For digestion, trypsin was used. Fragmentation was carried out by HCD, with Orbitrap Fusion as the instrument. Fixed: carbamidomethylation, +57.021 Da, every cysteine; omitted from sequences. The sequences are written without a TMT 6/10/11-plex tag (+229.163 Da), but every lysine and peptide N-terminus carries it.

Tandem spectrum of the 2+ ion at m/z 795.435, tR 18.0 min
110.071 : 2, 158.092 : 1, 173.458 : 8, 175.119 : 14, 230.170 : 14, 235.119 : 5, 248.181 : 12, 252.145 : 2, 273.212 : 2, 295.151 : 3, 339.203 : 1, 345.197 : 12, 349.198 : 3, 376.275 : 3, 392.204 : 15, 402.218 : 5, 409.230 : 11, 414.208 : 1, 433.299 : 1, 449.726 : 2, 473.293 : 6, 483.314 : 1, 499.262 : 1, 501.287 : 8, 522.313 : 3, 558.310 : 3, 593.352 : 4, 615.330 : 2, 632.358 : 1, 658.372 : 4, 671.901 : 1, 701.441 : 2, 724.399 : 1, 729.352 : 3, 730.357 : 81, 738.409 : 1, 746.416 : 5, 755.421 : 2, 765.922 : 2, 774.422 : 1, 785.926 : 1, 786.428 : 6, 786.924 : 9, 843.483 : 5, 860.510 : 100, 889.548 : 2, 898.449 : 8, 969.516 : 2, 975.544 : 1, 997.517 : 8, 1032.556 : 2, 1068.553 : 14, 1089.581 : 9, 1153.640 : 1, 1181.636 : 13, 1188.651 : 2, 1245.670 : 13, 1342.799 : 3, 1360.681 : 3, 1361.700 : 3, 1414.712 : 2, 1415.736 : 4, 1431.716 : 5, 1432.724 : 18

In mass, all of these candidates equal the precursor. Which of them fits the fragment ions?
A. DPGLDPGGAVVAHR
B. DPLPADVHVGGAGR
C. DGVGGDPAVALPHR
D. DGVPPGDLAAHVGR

C fits best.

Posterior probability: 99%
Peaks accounted for: 110.07 = Imm-H, 158.09 = y1-NH3, 175.12 = y1, 230.17 = cleaved tag, 235.12 = internal PH, 295.15 = y2-NH3, 339.20 = internal PAVA, 345.20 = b1, 392.20 = y3-NH3, 402.22 = b2, 409.23 = y3, 473.29 = a3, 501.29 = b3, 522.31 = y4, 558.31 = b4, 593.35 = y5, 615.33 = b5, 730.36 = b6, 786.43 = precursor-H2O^2+, 786.92 = precursor-NH3^2+, 843.48 = y8-NH3, 860.51 = y8, 898.45 = b8, 969.52 = a9, 975.54 = y9, 997.52 = b9, 1032.56 = y10, 1068.55 = b10, 1089.58 = y11, 1153.64 = a11, 1181.64 = b11, 1188.65 = y12, 1245.67 = y13, 1415.74 = b13